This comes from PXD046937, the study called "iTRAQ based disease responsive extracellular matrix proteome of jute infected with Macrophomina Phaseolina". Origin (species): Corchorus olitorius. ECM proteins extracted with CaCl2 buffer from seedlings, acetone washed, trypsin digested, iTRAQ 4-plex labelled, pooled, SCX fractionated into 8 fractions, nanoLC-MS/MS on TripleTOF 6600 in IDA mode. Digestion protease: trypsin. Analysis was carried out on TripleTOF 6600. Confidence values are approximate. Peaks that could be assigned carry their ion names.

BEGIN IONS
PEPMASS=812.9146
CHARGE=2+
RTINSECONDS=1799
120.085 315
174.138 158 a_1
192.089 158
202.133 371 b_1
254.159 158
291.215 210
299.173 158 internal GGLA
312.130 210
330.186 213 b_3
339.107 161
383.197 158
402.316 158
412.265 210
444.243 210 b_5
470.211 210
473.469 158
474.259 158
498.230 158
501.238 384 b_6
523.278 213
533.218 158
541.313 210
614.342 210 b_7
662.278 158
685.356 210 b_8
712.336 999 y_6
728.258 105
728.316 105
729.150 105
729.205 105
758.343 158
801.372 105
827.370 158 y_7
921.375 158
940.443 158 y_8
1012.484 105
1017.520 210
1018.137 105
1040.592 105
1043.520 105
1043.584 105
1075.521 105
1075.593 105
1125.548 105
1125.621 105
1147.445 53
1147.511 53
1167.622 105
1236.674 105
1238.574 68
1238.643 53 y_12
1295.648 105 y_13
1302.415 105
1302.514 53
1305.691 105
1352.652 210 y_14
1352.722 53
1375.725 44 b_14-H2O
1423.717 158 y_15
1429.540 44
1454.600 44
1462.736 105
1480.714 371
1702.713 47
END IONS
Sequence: (itraq4)-GAGGGGLALDEFGFGR
Reliability: confident, 99%
Theoretical neutral mass: 1623.8127 Da; Precursor mass error: +1.2 ppm; Cleavages seen: 10 of 15; Order taken from the database: E11-R16